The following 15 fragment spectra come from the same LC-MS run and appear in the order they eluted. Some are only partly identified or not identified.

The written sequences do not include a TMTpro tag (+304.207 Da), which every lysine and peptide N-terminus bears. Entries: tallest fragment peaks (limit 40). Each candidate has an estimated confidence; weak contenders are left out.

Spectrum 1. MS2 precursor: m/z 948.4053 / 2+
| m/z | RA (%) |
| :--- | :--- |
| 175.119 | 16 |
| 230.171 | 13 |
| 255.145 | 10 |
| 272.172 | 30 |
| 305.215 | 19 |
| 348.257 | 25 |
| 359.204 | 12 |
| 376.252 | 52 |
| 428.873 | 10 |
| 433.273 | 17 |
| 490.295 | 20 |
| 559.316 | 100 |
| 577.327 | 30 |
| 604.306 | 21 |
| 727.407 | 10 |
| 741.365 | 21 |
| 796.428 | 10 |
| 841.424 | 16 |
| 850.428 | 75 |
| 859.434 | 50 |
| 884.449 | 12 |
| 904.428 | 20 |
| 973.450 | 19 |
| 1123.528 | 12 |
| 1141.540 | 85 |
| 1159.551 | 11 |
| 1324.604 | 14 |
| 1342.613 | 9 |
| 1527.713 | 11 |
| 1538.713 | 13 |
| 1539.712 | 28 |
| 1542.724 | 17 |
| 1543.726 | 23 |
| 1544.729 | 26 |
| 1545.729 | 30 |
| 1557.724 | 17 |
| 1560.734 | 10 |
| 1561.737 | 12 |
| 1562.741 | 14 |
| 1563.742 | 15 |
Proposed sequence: AGGS(+79.97)PAS(+79.97)YHGSTSPR 0.99
Modifications: phosphorylation on S4 and phosphorylation on S7 | Monoisotopic mass: 1894.7937 Da | Observed mass: 1894.796 Da | Residues the ladder does not order: S4-S7, G10-T12
Peak annotations:
ion	m/z
y1	175.119
y2	272.172
y3	359.204
y6	604.306
y7	741.365
y8	904.428
b1	376.252
b2	433.273
b3	490.295
y2-NH3	255.145
y9-H3PO4	973.450
y11-H3PO4	1141.540
b4-H3PO4	559.316
b6-H3PO4	727.407
a1	348.257
whole tag	305.215

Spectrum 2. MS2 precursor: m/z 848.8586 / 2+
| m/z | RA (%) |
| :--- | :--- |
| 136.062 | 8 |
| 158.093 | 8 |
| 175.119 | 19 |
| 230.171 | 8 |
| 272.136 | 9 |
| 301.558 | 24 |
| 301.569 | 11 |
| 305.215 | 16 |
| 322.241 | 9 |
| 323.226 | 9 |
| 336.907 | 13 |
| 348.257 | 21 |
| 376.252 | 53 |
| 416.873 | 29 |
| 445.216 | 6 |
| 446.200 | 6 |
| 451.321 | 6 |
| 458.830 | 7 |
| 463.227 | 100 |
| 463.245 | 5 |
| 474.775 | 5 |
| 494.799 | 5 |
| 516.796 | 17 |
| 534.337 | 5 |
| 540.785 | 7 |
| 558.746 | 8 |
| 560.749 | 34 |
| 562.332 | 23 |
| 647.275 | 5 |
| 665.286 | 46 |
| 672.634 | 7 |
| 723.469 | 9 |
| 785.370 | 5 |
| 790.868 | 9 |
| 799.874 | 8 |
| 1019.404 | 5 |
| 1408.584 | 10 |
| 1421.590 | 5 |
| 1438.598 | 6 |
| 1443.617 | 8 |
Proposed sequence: AWSS(+79.97)TDSDSSNR 0.50; else AWS(+79.97)STDSDSSNR 0.30; else AWSST(+79.97)DSDSSNR 0.15
The site of the modification is ambiguous.
Observed mass: 1695.703 Da
Peak annotations (first sequence):
ion	m/z
y1	175.119
y4	463.227
y6	665.286
b1	376.252
b2	562.332
y1-NH3	158.093
y2-NH3	272.136
y4-H2O	445.216
y4-NH3	446.200
y6-H2O	647.275
a1	348.257
a2	534.337
precursor-H3PO4^2	799.874
whole tag	305.215

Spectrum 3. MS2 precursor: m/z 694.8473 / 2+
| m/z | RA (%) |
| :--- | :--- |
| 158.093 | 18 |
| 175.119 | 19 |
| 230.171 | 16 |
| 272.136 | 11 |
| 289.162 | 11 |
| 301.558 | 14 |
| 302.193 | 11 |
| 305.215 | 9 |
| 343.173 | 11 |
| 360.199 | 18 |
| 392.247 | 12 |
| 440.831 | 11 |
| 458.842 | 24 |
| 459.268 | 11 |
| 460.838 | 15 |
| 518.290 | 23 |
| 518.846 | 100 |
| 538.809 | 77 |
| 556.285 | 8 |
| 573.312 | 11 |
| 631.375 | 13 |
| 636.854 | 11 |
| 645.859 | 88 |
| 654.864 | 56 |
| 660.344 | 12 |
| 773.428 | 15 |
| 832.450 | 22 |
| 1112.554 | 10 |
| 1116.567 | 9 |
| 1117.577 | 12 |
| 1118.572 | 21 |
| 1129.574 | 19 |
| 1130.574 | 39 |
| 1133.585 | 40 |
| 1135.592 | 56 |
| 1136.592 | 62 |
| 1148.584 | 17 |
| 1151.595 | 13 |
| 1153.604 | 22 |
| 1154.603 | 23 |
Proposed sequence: SGS(+79.97)LSNVAGGR 0.98
Modifications: phosphorylation on S3 | Monoisotopic mass: 1387.6781 Da | Observed mass: 1387.680 Da | Residues the ladder does not order: G2-S3
Peak annotations:
ion	m/z
y1	175.119
y3	289.162
y4	360.199
y5	459.268
y6	573.312
y7	660.344
y8	773.428
b1	392.247
y1-NH3	158.093
y3-NH3	272.136
y4-NH3	343.173
y6-NH3	556.285
b3-H3PO4	518.290
b4-H3PO4	631.375
b6-H3PO4	832.450
precursor-H3PO4^2	645.859
whole tag	305.215

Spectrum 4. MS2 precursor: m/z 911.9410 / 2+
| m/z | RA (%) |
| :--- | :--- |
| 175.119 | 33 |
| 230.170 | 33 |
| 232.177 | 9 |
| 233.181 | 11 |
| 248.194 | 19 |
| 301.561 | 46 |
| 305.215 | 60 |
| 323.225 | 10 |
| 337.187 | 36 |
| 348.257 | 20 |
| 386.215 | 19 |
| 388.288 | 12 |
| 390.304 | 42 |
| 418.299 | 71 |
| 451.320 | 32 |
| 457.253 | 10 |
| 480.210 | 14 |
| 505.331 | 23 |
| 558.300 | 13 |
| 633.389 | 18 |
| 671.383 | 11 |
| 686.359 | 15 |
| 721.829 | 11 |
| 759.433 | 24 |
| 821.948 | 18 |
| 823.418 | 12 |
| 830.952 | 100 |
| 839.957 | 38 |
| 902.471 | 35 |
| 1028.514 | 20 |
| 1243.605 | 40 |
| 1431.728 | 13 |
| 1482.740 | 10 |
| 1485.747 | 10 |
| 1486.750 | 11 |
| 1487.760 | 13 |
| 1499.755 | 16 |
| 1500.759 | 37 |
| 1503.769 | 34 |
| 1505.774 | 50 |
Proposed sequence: LSQGS(+79.97)GSSITAAGM(+15.99)R 0.50; else LSQGSGS(+79.97)SITAAGM(+15.99)R 0.20; else LSQGSGSS(+79.97)ITAAGM(+15.99)R 0.15
The site of the modification is ambiguous.
Observed mass: 1821.867 Da
Peak annotations (first sequence):
ion	m/z
y1	175.119
b1	418.299
b2	505.331
b3	633.389
y4-CH4SO	386.215
y5-CH4SO	457.253
y6-CH4SO	558.300
y7-CH4SO	671.383
y10-CH4SO	902.471
b5-H3PO4	759.433
a1	390.304
whole tag	305.215

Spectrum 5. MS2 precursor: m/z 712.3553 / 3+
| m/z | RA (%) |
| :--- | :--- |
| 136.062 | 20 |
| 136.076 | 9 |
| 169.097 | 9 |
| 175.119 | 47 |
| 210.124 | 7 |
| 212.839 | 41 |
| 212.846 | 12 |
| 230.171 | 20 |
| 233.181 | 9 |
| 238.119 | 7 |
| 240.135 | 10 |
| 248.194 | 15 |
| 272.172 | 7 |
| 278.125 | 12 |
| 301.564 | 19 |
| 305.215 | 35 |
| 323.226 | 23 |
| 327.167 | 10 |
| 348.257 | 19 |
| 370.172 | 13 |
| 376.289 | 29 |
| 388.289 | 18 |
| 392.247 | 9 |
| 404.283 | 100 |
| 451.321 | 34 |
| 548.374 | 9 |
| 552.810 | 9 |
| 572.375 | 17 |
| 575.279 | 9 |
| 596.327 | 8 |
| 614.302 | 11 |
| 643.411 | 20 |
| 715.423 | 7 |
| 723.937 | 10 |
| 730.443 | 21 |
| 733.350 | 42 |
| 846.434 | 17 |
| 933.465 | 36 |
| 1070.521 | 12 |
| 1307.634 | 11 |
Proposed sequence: VPAASPS(+79.97)AHSISASTPDR 0.95
Modifications: phosphorylation on S7 | Monoisotopic mass: 2134.0381 Da | Observed mass: 2134.044 Da | Residues the ladder does not order: P2-A3, P6-A8, S12-A13, S14-D17
Peak annotations:
ion	m/z
y1	175.119
y5	575.279
y7	733.350
y8	846.434
y9	933.465
y10	1070.521
b1	404.283
b3	572.375
b4	643.411
b5	730.443
y3-NH3	370.172
y13-H3PO4	1307.634
b9-H3PO4^2	552.810
b10-H3PO4^2	596.327
a1	376.289
internal PA	169.097
internal PAA	240.135
internal PAAS	327.167
whole tag	305.215

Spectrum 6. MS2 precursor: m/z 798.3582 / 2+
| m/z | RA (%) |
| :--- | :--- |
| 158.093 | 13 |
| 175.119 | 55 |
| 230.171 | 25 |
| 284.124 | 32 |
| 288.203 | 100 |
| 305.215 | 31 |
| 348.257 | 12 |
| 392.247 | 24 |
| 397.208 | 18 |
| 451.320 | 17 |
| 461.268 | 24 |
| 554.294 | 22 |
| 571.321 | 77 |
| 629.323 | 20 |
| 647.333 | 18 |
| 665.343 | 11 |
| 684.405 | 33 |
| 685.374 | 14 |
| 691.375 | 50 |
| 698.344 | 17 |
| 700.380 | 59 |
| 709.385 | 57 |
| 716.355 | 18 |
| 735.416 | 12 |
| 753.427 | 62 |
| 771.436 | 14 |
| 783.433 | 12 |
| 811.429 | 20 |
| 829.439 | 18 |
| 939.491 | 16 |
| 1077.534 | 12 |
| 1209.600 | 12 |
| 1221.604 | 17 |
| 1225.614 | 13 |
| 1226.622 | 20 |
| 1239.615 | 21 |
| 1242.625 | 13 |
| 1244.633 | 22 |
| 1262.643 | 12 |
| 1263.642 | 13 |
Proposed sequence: SS(+79.97)ADS(+79.97)LPGELR 0.98
Modifications: phosphorylation on S2 and phosphorylation on S5 | Monoisotopic mass: 1594.6966 Da | Observed mass: 1594.702 Da | Residues the ladder does not order: S2-S5, P7-E9
Peak annotations:
ion	m/z
y1	175.119
y2	288.203
y5	571.321
y6	684.405
b1	392.247
y1-NH3	158.093
y5-NH3	554.294
y7-H3PO4	753.427
y9-H3PO4	939.491
b2-H3PO4	461.268
b4-H3PO4	647.333
internal PGE	284.124
internal LPGE	397.208
whole tag	305.215

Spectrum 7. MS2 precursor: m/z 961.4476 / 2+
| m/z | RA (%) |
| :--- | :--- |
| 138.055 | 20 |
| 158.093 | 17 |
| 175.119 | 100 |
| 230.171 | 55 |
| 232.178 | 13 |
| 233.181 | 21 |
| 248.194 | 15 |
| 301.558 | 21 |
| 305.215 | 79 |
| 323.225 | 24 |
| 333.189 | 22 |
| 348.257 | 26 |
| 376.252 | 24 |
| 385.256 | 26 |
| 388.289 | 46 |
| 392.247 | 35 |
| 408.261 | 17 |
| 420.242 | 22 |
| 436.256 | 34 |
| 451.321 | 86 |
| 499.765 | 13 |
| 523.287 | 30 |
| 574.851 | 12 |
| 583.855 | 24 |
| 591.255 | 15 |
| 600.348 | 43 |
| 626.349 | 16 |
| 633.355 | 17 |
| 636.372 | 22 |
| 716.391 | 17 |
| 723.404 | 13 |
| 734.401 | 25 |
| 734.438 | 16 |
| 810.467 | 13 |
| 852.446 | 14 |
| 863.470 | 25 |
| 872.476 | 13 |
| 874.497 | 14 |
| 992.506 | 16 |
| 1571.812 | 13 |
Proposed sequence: MSISEGT(+79.97)VS(+79.97)DK 0.99
Modifications: phosphorylation on T7 and phosphorylation on S9 | Monoisotopic mass: 1920.8802 Da | Observed mass: 1920.881 Da | Residues the ladder does not order: G6-D10
Peak annotations:
ion	m/z
y1	451.321
b1	436.256
b2	523.287
b3	636.372
b4	723.404
b5	852.446
y4-H3PO4	734.438
b7-H3PO4	992.506
a1	408.261
whole tag	305.215

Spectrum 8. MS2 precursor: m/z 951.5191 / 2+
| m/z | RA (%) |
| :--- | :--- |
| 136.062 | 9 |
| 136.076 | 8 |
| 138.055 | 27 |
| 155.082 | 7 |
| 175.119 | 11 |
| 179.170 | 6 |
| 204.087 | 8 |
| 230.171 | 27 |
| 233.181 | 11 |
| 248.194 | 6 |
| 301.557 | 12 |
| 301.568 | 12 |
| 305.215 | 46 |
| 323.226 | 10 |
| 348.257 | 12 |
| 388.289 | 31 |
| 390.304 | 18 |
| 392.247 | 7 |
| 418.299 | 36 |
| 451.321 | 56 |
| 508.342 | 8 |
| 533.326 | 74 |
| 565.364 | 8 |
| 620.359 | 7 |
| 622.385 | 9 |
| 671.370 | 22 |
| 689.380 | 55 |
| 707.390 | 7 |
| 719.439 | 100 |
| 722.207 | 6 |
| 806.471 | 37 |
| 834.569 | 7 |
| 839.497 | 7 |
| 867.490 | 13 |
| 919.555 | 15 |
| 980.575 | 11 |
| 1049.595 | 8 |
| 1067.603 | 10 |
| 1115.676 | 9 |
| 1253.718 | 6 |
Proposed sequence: LDSS(+79.97)PVLSPGNK 0.99
Modifications: phosphorylation on S4 | Monoisotopic mass: 1901.0156 Da | Observed mass: 1901.024 Da | Residues the ladder does not order: P5-V6
Peak annotations:
ion	m/z
y1	451.321
y2	565.364
y3	622.385
y4	719.439
y5	806.471
y6	919.555
y8	1115.676
b1	418.299
b2	533.326
b3	620.359
b4-H3PO4	689.380
a1	390.304
internal PG	155.082
whole tag	305.215

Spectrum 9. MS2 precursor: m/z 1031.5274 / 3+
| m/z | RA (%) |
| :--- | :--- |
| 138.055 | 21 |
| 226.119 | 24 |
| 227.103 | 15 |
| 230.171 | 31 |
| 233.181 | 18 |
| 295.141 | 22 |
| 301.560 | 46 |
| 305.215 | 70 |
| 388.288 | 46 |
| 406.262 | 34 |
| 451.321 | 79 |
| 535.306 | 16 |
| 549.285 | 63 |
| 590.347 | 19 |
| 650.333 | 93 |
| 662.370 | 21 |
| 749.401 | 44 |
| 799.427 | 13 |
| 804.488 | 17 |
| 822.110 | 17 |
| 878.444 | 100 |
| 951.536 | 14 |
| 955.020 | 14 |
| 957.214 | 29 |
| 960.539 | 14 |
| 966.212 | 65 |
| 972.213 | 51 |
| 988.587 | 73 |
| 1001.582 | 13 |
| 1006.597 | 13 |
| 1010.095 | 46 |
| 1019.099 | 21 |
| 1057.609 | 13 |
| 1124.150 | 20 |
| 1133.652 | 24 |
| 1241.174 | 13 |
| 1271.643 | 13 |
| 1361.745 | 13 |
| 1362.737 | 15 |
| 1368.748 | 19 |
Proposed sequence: TEDVEPQSVPLLARS(+79.97)PS(+79.97)TNRK 0.40; else TEDVEPQSVPLLARS(+79.97)PST(+79.97)NRK 0.25; else TEDVEPQS(+79.97)VPLLARS(+79.97)PSTNRK 0.15
The site of the modification is ambiguous.
Observed mass: 3091.560 Da
Peak annotations (first sequence):
ion	m/z
y1	451.321
b1	406.262
b2	535.306
b3	650.333
b4	749.401
b5	878.444
y6-H3PO4	988.587
b9-H2O	1271.643
b15-H3PO4^2	955.020
whole tag	305.215

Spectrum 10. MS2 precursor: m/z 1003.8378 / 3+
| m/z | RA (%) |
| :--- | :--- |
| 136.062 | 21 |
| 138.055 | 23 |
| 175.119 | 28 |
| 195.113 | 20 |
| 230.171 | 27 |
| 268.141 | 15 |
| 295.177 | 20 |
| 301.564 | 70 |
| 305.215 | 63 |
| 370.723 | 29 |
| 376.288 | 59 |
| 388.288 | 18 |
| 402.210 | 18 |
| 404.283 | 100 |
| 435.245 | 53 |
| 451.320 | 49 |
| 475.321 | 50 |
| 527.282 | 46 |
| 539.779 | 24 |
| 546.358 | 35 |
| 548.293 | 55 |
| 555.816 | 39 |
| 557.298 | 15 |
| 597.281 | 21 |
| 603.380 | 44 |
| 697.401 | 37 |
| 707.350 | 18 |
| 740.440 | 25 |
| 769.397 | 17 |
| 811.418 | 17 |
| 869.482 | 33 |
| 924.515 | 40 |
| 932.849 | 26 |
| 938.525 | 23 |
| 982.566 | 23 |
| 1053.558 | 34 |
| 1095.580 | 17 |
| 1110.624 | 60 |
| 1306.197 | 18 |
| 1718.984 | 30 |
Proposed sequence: VAAGHELQPLAIVDQRPS(+79.97)SRASS(+79.97)R 0.25; else VAAGHELQPLAIVDQRPSS(+79.97)RASS(+79.97)R 0.20; else VAAGHELQPLAIVDQRPS(+79.97)SRAS(+79.97)SR 0.15; else VAAGHELQPLAIVDQRPSS(+79.97)RAS(+79.97)SR 0.15
The site of the modification is ambiguous.
Observed mass: 3008.492 Da
Peak annotations (first sequence):
ion	m/z
y1	175.119
b1	404.283
b2	475.321
b3	546.358
b4	603.380
b5	740.440
b5^2	370.723
b6	869.482
b6^2	435.245
b7	982.566
b8	1110.624
b8^2	555.816
b14	1718.984
y4-H3PO4	402.210
y10-H3PO4^2	597.281
a1	376.288
whole tag	305.215

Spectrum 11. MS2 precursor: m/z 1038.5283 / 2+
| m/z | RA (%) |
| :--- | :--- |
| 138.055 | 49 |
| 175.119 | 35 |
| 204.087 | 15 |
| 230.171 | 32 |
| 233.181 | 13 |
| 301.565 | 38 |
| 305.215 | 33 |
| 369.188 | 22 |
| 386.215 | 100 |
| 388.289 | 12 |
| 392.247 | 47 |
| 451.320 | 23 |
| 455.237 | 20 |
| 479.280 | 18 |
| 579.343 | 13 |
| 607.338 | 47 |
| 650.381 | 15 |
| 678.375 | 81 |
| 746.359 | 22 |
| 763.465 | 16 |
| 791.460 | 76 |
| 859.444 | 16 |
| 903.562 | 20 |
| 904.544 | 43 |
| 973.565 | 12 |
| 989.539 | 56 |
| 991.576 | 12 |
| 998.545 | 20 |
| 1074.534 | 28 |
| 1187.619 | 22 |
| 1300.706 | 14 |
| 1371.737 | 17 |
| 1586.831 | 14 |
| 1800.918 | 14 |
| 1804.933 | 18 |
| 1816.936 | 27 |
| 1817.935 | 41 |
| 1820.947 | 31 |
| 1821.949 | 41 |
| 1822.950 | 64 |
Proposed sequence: SSQALLSQLYQS(+79.97)PNR 0.99
Modifications: phosphorylation on S12 | Monoisotopic mass: 2075.0373 Da | Observed mass: 2075.042 Da | Residues the ladder does not order: Q8-S12, P13-N14
Peak annotations:
ion	m/z
y1	175.119
y3	386.215
b1	392.247
b2	479.280
b3	607.338
b4	678.375
b5	791.460
b6	904.544
b7	991.576
y3-NH3	369.188
y4-H3PO4	455.237
y6-H3PO4	746.359
y7-H3PO4	859.444
y9-H3PO4	1074.534
y10-H3PO4	1187.619
y11-H3PO4	1300.706
y12-H3PO4	1371.737
y14-H3PO4	1586.831
b7-H2O	973.565
a3	579.343
a4	650.381
a5	763.465
precursor-H3PO4^2	989.539
whole tag	305.215

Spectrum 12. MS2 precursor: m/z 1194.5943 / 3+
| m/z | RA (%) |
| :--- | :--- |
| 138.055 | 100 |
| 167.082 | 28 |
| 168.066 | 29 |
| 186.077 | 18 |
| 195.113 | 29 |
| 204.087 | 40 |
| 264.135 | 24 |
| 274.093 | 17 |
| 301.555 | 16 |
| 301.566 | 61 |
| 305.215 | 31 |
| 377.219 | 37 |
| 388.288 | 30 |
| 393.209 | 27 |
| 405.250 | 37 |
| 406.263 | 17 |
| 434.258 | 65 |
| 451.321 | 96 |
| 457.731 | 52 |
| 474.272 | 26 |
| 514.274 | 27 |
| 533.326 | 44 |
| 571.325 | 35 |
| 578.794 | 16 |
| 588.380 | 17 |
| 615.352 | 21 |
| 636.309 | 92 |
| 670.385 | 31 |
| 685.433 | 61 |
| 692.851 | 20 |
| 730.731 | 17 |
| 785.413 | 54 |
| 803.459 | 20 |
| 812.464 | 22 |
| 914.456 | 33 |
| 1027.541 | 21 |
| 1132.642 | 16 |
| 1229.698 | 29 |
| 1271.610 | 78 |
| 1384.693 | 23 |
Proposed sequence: EVHDELEDLPS(+79.97)PPPPLSPPPTTS(+79.97)PHK 0.35; else EVHDELEDLPSPPPPLS(+79.97)PPPTTS(+79.97)PHK 0.20; else EVHDELEDLPSPPPPLSPPPT(+79.97)TS(+79.97)PHK 0.10; else EVHDELEDLPSPPPPLSPPPTT(+79.97)S(+79.97)PHK 0.10
The site of the modification is ambiguous.
Observed mass: 3580.761 Da
Peak annotations (first sequence):
ion	m/z
y1	451.321
y2	588.380
y3	685.433
b1	434.258
b2	533.326
b3	670.385
b4	785.413
b4^2	393.209
b5	914.456
b5^2	457.731
b6	1027.541
b6^2	514.274
b7^2	578.794
b8	1271.610
b8^2	636.309
b9	1384.693
b9^2	692.851
a1	406.263
internal PP	195.113
internal PPPL	405.250
whole tag	305.215

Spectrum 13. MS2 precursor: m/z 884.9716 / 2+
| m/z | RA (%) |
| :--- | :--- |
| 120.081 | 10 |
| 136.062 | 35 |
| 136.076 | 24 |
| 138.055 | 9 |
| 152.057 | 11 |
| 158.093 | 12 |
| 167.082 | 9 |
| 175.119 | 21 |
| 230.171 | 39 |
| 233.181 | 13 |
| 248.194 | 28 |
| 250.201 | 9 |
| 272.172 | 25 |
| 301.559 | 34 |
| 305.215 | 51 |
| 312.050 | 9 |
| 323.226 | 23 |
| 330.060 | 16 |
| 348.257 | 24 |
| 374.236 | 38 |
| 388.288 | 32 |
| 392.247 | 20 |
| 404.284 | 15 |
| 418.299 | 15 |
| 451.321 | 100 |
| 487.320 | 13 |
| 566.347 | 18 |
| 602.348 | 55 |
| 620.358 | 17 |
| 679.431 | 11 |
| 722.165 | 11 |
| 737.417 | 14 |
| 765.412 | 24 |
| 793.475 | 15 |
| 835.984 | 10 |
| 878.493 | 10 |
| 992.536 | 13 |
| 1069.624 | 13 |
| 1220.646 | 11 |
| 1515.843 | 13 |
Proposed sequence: S(+79.97)LDYLNLDK 0.99
Modifications: phosphorylation on S1 | Monoisotopic mass: 1767.9305 Da | Observed mass: 1767.929 Da | Residues the ladder does not order: S1-D3, Y4-L5
Peak annotations:
ion	m/z
y1	451.321
y2	566.347
y3	679.431
y4	793.475
y6	1069.624
b2-H3PO4	487.320
b3-H3PO4	602.348
b4-H3PO4	765.412
b5-H3PO4	878.493
b6-H3PO4	992.536
b8-H3PO4	1220.646
precursor-H3PO4^2	835.984
immonium Y	136.076
whole tag	305.215

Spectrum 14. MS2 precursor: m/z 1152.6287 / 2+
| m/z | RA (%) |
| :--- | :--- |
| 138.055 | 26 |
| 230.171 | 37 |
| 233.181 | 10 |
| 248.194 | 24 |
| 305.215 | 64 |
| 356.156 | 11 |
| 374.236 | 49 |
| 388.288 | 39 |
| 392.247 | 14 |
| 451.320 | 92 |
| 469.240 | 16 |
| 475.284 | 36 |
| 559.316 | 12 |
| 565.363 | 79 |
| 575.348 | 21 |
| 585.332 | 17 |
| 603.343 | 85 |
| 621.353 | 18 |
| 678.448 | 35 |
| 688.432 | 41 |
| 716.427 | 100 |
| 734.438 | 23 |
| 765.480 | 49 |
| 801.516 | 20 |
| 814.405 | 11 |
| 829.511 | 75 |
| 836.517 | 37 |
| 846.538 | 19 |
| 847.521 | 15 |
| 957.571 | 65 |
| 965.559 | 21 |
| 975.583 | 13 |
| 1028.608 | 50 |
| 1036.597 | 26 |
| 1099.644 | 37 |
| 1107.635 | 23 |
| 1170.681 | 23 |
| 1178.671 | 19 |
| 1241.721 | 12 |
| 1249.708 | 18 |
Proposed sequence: ST(+79.97)QLLQAAAAEASLNK 0.55; else S(+79.97)TQLLQAAAAEASLNK 0.45
The site of the modification is ambiguous.
Observed mass: 2303.243 Da
Peak annotations (first sequence):
ion	m/z
y1	451.320
y2	565.363
y3	678.448
y4	765.480
y5	836.517
y6	965.559
y7	1036.597
y8	1107.635
y9	1178.671
y10	1249.708
b1	392.247
b4	814.405
b2-H3PO4	475.284
b3-H3PO4	603.343
b4-H3PO4	716.427
b5-H3PO4	829.511
b6-H3PO4	957.571
b7-H3PO4	1028.608
b8-H3PO4	1099.644
b9-H3PO4	1170.681
b10-H3PO4	1241.721
whole tag	305.215

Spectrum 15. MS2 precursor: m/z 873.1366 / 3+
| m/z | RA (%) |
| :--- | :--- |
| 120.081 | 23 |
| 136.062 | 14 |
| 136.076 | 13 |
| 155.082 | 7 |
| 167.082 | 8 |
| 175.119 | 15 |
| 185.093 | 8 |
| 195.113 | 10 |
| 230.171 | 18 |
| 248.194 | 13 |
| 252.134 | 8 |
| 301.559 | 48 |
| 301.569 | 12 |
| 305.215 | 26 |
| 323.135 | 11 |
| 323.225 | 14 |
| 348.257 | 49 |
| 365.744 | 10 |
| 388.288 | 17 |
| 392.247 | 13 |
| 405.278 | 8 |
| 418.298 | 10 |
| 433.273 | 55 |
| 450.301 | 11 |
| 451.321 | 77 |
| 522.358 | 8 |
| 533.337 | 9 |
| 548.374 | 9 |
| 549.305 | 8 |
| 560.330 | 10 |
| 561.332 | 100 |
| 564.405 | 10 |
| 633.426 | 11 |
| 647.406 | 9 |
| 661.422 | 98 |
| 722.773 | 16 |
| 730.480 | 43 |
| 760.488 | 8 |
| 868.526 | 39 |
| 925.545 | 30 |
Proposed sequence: QQPPLGPSSSLLS(+79.97)LPS(+79.97)LK 0.55; else QQPPLGPSSS(+79.97)LLSLPS(+79.97)LK 0.10; else QQPPLGPSS(+79.97)SLLSLPS(+79.97)LK 0.10; else QQPPLGPS(+79.97)SSLLSLPS(+79.97)LK 0.10
The site of the modification is ambiguous.
Observed mass: 2616.388 Da
Peak annotations (first sequence):
ion	m/z
y1	451.321
y2	564.405
b1	433.273
b2	561.332
b5	868.526
b6	925.545
y3-H3PO4	633.426
y4-H3PO4	730.480
y4-H3PO4^2	365.744
a1	405.278
a2	533.337
internal GP	155.082
internal PS-H2O	167.082
internal PS	185.093
internal PP	195.113
internal PPLGPS	549.305
whole tag	305.215

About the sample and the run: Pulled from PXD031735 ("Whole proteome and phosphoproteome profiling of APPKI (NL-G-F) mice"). Organism of origin: Mus musculus. Experimental condition: material: brain. Digestion was done with trypsin. How were the spectra acquired? On Q Exactive HF, using HCD.